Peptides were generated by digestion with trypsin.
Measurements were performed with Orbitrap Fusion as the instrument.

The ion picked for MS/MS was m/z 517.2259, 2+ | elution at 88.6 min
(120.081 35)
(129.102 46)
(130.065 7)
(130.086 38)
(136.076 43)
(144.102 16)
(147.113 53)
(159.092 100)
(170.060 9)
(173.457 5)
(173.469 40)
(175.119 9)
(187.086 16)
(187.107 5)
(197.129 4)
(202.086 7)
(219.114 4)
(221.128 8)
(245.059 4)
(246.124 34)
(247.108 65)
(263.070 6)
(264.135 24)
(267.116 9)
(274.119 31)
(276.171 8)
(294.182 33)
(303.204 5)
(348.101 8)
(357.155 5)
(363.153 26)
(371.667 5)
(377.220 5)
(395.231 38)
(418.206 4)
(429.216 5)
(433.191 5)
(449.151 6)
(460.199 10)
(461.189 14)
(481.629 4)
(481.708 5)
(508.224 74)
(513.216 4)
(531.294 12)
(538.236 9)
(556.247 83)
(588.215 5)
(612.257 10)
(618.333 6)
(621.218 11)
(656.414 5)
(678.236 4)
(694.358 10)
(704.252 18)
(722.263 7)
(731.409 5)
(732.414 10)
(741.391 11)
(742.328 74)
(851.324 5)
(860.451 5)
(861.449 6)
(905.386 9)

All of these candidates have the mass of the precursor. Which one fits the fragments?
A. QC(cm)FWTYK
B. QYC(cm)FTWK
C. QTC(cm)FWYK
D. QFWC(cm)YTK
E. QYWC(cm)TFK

E, that is, QYWC(cm)TFK.

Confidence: almost certain, 99%
Matched peaks: 120.081: Imm-F; 129.102: y1-H2O; 130.086: y1-NH3; 136.076: Imm-Y; 147.113: y1; 159.092: Imm-W; 245.059: internal C(cm)T-H2O; 263.070: internal C(cm)T; 264.135: a2; 274.119: b2-H2O; 276.171: y2-H2O; 294.182: y2; 348.101: internal WC(cm); 363.153: y5-NH3^2; 371.667: y5^2; 377.220: y3-H2O; 395.231: y3; 449.151: internal WC(cm)T; 460.199: b3-H2O; 461.189: b3-NH3; 508.224: precursor-H2O^2; 538.236: y4-H2O; 556.247: y4; 621.218: b4-H2O; 722.263: b5-H2O; 742.328: y5; 905.386: y6